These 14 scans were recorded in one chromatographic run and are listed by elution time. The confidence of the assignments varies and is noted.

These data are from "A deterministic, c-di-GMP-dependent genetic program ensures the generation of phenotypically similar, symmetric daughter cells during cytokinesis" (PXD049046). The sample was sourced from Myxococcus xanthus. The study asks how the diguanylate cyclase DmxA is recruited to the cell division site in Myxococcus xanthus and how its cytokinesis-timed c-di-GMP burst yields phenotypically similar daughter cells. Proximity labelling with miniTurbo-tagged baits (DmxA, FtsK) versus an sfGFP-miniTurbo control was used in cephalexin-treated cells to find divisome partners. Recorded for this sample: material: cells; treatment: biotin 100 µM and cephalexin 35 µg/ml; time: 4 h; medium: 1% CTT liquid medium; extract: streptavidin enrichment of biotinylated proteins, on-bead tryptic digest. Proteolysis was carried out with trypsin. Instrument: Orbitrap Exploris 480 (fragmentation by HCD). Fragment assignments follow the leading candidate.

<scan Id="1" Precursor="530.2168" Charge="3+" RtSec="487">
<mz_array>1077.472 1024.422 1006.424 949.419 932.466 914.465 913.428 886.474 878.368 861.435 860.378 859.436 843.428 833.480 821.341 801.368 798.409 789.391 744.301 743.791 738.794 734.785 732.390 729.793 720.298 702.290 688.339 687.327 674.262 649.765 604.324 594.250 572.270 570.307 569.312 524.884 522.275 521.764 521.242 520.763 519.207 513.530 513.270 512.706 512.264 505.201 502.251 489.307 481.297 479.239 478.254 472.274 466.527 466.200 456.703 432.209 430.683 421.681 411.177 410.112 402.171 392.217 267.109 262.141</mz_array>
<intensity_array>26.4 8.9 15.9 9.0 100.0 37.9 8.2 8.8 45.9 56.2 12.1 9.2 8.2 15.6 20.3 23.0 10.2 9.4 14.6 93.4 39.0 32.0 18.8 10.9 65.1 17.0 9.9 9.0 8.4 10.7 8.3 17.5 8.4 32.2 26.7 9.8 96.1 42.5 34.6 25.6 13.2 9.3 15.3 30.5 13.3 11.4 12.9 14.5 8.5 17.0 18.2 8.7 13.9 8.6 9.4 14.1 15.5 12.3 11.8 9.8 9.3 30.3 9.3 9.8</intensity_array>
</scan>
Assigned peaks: y9++ 512.706 | y10++ 594.250 | y11-NH3++ 649.765 | y9-H2O+ 1006.424 | y9+ 1024.422
Peptide candidates:
#1 ASDQYGDAC(cam)EKC(cam)GK (toss-up, 60%)

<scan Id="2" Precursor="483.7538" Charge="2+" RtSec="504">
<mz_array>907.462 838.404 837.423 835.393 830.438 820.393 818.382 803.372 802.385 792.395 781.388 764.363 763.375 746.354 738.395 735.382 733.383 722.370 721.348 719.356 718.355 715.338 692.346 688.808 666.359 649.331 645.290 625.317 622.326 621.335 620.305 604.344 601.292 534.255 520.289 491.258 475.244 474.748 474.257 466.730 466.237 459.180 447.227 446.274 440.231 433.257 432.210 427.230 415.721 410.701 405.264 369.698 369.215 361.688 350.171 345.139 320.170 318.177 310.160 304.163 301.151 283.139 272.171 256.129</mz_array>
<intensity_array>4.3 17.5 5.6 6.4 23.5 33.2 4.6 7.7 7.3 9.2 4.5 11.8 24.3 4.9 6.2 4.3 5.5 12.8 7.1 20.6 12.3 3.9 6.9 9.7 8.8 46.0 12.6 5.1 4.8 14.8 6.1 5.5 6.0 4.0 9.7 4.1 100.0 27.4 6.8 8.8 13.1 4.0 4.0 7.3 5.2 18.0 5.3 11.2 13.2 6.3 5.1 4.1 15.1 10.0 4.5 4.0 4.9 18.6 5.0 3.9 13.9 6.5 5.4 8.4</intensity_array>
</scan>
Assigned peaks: y3-NH3+ 301.151 | y3+ 318.177 | b2+ 320.170 | a3+ 405.264 | b7++ 410.701 | b3+ 433.257 | y4+ 447.227 | prec-H2O++ 474.748 | prec-NH3++ 475.244 | b4+ 520.289 | y5+ 534.255 | a5+ 621.335 | b5+ 649.331 | a6+ 735.382 | b6-NH3+ 746.354 | b6+ 763.375 | y7-H2O+ 792.395 | b7-H2O+ 802.385 | b7-NH3+ 803.372 | b7+ 820.393
Peptide candidates:
#1 RYLSENGK (near certain, 99%)
Calculated mass: 965.4930 Da
Probable second peptide in the scan: HPELSQTR, charge 2, m/z 484.25; its peaks: y4+ 491.258 | y5+ 604.344 | y6+ 733.383 | y7+ 830.438

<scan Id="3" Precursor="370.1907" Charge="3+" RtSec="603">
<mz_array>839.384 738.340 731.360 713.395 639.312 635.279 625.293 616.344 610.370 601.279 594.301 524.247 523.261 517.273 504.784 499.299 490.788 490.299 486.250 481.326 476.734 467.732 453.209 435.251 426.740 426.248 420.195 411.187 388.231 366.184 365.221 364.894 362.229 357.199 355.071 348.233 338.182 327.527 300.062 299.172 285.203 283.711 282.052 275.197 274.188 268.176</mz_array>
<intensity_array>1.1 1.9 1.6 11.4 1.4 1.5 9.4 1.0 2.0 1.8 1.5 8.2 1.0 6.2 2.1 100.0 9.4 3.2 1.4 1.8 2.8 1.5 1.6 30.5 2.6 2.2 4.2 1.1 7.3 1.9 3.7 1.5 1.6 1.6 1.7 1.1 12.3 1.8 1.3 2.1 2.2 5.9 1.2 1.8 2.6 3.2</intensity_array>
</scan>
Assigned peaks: y7-H2O++ 411.187 | y7++ 420.195 | y8-H2O++ 467.732 | y8++ 476.734 | y4+ 486.250 | y9-H2O++ 517.273 | y5+ 601.279 | y6+ 738.340 | y7+ 839.384
Peptide candidates:
#1 GVITHDHMAK (very likely, 90%)
Calculated mass: 1107.5495 Da

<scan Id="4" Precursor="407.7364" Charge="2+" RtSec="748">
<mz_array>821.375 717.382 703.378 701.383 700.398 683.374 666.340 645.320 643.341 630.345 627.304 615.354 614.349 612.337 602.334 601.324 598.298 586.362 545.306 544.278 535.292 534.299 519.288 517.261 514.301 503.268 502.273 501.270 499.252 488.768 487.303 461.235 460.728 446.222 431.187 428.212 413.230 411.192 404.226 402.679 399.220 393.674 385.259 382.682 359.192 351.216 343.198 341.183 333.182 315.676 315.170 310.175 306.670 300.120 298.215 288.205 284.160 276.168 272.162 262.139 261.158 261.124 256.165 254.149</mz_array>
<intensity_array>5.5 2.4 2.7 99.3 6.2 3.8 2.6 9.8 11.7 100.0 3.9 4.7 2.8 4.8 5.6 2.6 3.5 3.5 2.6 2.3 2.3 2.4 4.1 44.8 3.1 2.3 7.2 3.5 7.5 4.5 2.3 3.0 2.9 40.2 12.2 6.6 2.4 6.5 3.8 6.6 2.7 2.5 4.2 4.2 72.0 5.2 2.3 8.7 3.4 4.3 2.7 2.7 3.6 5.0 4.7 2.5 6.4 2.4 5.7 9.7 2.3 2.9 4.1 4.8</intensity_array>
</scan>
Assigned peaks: int(LAS-H2O) 254.149 | int(ALA) 256.165 | y2+ 262.139 | int(LAS) 272.162 | b3+ 298.215 | int(SPD) 300.120 | y6-H2O++ 306.670 | y6++ 315.676 | y3-H2O+ 341.183 | int(ALAS) 343.198 | y3+ 359.192 | prec-NH3++ 399.220 | y4-H2O+ 428.212 | y4+ 446.222 | y5-H2O+ 499.252 | y5+ 517.261 | y6-H2O+ 612.337 | y6+ 630.345 | y7-H2O+ 683.374 | y7+ 701.383
Peptide candidates:
#1 IALASPDK (near certain, 99%)
Calculated mass: 813.4596 Da

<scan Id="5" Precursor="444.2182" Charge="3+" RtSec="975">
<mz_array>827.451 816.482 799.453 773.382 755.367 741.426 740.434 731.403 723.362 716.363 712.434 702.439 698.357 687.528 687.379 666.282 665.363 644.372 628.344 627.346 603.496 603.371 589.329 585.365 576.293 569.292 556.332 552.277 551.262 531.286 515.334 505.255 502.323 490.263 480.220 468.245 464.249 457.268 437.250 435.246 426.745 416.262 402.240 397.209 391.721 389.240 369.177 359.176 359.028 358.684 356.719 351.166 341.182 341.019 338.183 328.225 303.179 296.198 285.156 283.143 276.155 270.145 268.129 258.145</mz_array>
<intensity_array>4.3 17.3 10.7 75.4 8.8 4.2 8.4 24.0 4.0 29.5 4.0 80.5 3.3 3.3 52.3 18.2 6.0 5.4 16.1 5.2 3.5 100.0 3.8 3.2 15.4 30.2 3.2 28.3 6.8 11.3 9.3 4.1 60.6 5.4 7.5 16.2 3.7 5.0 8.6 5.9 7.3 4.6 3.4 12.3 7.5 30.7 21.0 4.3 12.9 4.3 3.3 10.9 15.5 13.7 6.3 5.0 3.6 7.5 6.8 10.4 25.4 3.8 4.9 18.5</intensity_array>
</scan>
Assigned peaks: y4-NH3++ 268.129 | y2+ 338.183 | y3+ 437.250 | b5+ 480.220 | b6+ 551.262 | y4+ 552.277 | y5+ 665.363 | b7+ 666.282
Peptide candidates:
#1 HGVADADIDVYR (very likely, 90%)
Calculated mass: 1329.6313 Da
Probable second peptide in the scan: ANVTLLEK, charge 2, m/z 444.26; its peaks: y2+ 276.155 | b3+ 285.156 | y3+ 389.240 | y4+ 502.323 | y5+ 603.371 | y6+ 702.439 | y7+ 816.482

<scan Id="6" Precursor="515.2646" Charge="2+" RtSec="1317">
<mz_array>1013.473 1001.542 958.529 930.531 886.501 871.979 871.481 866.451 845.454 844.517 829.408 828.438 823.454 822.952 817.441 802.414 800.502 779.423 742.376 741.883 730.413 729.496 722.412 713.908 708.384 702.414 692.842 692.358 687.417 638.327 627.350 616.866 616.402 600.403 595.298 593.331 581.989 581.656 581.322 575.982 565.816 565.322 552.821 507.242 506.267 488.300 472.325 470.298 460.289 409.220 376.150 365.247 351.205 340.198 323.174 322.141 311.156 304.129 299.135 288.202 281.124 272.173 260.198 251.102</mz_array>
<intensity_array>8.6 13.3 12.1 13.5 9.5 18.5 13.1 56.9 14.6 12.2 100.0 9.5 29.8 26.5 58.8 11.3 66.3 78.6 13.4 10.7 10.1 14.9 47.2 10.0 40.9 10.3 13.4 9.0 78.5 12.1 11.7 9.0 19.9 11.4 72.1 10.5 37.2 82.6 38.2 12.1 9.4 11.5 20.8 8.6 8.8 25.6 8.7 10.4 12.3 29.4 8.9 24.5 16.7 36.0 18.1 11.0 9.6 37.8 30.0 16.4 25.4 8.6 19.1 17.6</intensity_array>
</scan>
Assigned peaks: b2+ 251.102 | b3-H2O+ 304.129 | b3+ 322.141 | y3+ 409.220 | y4+ 595.298 | y5+ 708.384 | y6+ 779.423 | y7+ 866.451
Peptide candidates:
#1 YSALWYAR (very likely, 90%)
Calculated mass: 1028.5080 Da
Probable second peptide in the scan: VLDELTLAR, charge 2, m/z 515.30; its peaks: y4+ 460.289 | y6+ 702.414 | y7+ 817.441 | y8+ 930.531

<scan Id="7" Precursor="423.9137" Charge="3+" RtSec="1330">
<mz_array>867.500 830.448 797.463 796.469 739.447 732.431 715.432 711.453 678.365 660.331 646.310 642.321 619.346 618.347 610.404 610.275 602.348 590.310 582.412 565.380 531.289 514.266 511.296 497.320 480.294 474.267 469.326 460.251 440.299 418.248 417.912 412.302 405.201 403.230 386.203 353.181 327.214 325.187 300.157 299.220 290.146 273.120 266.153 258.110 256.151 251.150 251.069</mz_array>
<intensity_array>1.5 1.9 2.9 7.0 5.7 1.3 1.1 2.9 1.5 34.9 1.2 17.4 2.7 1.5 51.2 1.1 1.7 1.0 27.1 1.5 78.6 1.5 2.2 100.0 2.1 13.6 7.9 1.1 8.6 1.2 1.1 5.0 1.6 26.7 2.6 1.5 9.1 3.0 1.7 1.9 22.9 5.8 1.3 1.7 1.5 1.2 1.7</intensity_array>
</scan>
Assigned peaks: int(EGA) 258.110 | y2-NH3+ 273.120 | y2+ 290.146 | a3+ 299.220 | int(GLE) 300.157 | b3+ 327.214 | y3-NH3+ 386.203 | y3+ 403.230 | a4+ 412.302 | prec-H2O+++ 417.912 | prec-H2O+++ isotope 418.248 | b4+ 440.299 | a5+ 469.326 | y4+ 474.267 | b5-NH3+ 480.294 | b5+ 497.320 | y5-NH3+ 514.266 | y5+ 531.289 | a6+ 582.412 | b6+ 610.404 | y6-H2O+ 642.321 | y6+ 660.331 | a7+ 711.453 | b7+ 739.447 | b8+ 796.469 | b9+ 867.500
Peptide candidates:
#1 RVALGLEGALDR (near certain, 99%)
Calculated mass: 1268.7201 Da

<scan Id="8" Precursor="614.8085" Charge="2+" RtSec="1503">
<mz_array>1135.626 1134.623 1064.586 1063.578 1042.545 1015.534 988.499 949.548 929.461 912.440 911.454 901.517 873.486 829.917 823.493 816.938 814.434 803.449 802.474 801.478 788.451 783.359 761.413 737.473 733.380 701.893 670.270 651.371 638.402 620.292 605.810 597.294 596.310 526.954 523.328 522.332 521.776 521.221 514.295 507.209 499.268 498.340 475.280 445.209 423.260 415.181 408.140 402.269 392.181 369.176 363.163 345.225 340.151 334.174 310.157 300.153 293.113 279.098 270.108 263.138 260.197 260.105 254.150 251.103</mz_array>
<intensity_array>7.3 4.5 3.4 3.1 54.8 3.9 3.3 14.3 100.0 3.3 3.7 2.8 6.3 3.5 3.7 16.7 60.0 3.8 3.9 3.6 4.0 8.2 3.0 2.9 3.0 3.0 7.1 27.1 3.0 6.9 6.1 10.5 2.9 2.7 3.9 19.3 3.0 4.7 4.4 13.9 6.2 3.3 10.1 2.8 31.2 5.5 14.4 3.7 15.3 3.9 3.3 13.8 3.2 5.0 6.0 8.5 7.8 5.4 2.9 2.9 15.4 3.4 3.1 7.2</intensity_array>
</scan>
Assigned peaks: int(DY-CO) 251.103 | y2+ 260.197 | int(VY) 263.138 | int(DY) 279.098 | int(YE) 293.113 | b3+ 300.153 | int(LDY) 392.181 | int(DYE) 408.140 | b4+ 415.181 | y3+ 423.260 | int(DYEV) 507.209 | int(ELDY) 521.221 | y8++ 521.776 | y4+ 522.332 | y5+ 651.371 | y6+ 814.434 | y7-H2O+ 911.454 | y7-NH3+ 912.440 | y7+ 929.461 | y8+ 1042.545
Peptide candidates:
#1 GELDYEVYLK (near certain, 99%)
Calculated mass: 1227.6023 Da

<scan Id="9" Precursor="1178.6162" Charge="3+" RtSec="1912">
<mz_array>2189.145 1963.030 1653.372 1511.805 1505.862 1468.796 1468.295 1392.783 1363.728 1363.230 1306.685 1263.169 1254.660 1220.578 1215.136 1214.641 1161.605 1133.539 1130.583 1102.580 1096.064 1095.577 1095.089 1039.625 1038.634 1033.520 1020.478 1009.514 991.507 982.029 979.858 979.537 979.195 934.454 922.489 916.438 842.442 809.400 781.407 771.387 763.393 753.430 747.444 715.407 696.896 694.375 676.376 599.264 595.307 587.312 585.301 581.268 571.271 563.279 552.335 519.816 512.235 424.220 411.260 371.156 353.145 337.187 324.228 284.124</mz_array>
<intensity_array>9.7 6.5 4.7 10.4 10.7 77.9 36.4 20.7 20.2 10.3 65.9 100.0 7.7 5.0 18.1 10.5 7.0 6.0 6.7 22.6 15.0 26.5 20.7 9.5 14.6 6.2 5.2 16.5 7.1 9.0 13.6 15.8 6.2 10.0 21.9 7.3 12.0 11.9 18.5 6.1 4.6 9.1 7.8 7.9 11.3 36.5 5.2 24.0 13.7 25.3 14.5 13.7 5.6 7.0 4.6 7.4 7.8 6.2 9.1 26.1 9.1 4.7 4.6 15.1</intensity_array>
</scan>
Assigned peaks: int(PDA) 284.124 | int(PLI) 324.228 | int(PPAA) 337.187 | int(PDAS) 371.156 | int(SPLI) 411.260 | b5+ 512.235 | y9++ 519.816 | int(PPAAPE) 563.279 | a6+ 571.271 | b6-H2O+ 581.268 | y5+ 587.312 | b6+ 599.264 | y12++ 696.896 | y6+ 715.407 | y13++ 753.430 | a8+ 781.407 | b8+ 809.400 | b9+ 922.489 | y18++ 982.029 | b10-H2O+ 991.507 | b10+ 1009.514 | y9+ 1038.634 | y20++ 1095.089 | y32+++ 1102.580 | y21++ 1130.583 | y23++ 1214.641 | y23++ isotope 1215.136 | y24-NH3++ 1254.660 | y24++ 1263.169 | y25++ 1306.685 | y26++ 1363.230 | y26++ isotope 1363.728 | y12+ 1392.783 | y28++ 1468.295 | y28++ isotope 1468.796 | y13+ 1505.862 | y29++ 1511.805 | y32++ 1653.372 | y18+ 1963.030 | y20+ 2189.145
Peptide candidates:
#1 VEPDASPLISPPAAPEPSASDLPQEPLLKPLSDR (very likely, 90%)
Calculated mass: 3532.8301 Da

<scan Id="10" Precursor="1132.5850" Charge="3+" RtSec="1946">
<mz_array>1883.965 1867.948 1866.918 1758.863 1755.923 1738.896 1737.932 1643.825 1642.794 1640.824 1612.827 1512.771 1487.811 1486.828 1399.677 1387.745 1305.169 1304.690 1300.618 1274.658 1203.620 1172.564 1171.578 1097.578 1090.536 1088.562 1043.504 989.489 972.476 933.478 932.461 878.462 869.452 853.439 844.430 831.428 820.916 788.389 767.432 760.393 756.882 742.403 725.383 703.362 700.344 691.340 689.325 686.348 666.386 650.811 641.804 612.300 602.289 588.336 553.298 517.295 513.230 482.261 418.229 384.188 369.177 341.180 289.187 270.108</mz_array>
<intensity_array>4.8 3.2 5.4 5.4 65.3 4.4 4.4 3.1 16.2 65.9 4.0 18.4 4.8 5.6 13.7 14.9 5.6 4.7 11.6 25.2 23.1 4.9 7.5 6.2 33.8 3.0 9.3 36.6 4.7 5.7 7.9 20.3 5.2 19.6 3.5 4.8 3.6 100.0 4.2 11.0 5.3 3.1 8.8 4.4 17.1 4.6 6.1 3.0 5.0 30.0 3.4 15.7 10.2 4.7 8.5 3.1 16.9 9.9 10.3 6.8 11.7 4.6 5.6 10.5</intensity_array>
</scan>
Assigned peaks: int(PGD) 270.108 | y3+ 289.187 | int(PGDV) 369.177 | int(PSAQ) 384.188 | y4+ 418.229 | int(PGDVL) 482.261 | int(PSAQE) 513.230 | y5+ 517.295 | int(PGDVLA) 553.298 | y6+ 588.336 | b6+ 602.289 | int(PSAQEV) 612.300 | b13-H2O++ 641.804 | b13++ 650.811 | b7+ 689.325 | b14-H2O++ 691.340 | b14++ 700.344 | y7+ 703.362 | b15++ 756.882 | a8+ 760.393 | b8+ 788.389 | b16++ 820.916 | y8+ 831.428 | b17++ 869.452 | y18++ 878.462 | y9+ 932.461 | y19-H2O++ 933.478 | b10+ 972.476 | y10+ 989.489 | b11+ 1043.504 | b22-NH3++ 1088.562 | y11+ 1090.536 | b12+ 1171.578 | y12+ 1203.620 | y13+ 1274.658 | b13+ 1300.618 | y26++ 1304.690 | y14+ 1387.745 | b14+ 1399.677 | y15+ 1486.828 | b15+ 1512.771 | a16+ 1612.827 | b16+ 1640.824 | y18-NH3+ 1738.896 | y18+ 1755.923 | y19-NH3+ 1866.918 | y19+ 1883.965
Peptide candidates:
#1 RGDSSVSVPSAQEVLQPGDVLALTGTQDAVEAAK (near certain, 99%)
Calculated mass: 3394.7216 Da

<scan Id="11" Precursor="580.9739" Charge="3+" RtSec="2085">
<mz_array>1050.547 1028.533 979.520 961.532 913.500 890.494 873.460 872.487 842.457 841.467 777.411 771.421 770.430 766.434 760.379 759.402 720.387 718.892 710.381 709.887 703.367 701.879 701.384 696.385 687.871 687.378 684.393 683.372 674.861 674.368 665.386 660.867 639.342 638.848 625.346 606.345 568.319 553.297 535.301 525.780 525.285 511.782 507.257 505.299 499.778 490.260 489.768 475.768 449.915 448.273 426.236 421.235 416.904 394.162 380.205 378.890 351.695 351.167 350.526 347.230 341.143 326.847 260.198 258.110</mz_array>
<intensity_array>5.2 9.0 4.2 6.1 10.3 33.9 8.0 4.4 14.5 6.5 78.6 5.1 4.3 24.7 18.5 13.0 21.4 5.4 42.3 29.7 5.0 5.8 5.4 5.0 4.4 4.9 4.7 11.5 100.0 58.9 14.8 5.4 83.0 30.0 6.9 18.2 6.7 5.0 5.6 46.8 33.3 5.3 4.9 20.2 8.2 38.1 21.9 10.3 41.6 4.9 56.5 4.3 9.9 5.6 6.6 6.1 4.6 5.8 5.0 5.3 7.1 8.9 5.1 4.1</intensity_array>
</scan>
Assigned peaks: y2+ 260.198 | b6-H2O+ 553.297 | y5+ 665.386 | y6+ 766.434 | y7+ 913.500 | y8+ 1028.533
Peptide candidates:
#1 VIDGSVAADFTYEIIK (very likely, 90%)
Calculated mass: 1739.8982 Da

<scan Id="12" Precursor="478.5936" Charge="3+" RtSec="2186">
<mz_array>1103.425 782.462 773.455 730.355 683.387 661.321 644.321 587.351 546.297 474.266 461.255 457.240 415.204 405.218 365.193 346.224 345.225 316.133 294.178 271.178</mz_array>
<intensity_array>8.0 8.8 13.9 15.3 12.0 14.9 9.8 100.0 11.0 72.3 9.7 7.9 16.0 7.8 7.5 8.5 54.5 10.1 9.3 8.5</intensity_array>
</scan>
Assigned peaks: y2-NH3+ 271.178 | y5++ 294.178 | b3-H2O+ 316.133 | y3+ 345.225 | b4-H2O+ 415.204 | y4-NH3+ 457.240 | y4+ 474.266 | b5+ 546.297 | y5+ 587.351 | b6+ 661.321 | y7+ 773.455
Peptide candidates:
#1 MTTVIDSVLEGLR (very likely, 90%)
Calculated mass: 1432.7596 Da

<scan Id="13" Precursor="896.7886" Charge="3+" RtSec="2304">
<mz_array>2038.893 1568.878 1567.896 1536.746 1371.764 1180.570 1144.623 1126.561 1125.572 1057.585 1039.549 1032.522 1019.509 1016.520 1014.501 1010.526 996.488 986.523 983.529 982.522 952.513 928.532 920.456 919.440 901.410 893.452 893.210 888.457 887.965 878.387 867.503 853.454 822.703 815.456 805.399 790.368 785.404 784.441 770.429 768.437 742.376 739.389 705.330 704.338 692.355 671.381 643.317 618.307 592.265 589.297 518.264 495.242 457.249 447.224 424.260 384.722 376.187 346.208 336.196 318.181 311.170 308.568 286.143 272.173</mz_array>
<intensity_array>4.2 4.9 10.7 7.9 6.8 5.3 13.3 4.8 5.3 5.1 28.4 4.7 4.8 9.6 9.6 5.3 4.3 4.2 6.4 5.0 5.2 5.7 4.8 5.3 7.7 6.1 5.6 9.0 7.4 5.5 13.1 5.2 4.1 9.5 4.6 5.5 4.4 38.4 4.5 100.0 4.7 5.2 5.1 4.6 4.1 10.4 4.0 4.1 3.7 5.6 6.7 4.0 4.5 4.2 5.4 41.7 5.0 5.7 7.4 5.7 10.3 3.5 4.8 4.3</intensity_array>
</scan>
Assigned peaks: b3+ 318.181 | y6++ 336.196 | int(FLD) 376.187 | y7++ 384.722 | b4+ 447.224 | b5+ 518.264 | b6+ 589.297 | y6+ 671.381 | y7+ 768.437 | y8+ 867.503 | b10-H2O+ 901.410 | y9+ 982.522 | b11-H2O+ 1014.501 | y10+ 1039.549
Peptide candidates:
#1 GLFEAADGGTIFLDEIGDVPPATQVR (very likely, 90%)
Calculated mass: 2687.3443 Da

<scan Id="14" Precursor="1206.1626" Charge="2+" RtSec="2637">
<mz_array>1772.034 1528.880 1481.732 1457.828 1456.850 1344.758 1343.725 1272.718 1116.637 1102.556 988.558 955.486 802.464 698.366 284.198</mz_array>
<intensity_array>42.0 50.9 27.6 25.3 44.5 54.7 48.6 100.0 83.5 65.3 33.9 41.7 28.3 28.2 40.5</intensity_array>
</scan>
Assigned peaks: b3+ 284.198 | b7+ 698.366 | y7+ 802.464 | b9+ 955.486 | y9+ 988.558 | y11+ 1116.637 | y13+ 1272.718 | y15+ 1456.850
Peptide candidates:
#1 AVIVEEGWALAGVGASVVDIIQSK (very likely, 90%)
Calculated mass: 2410.3108 Da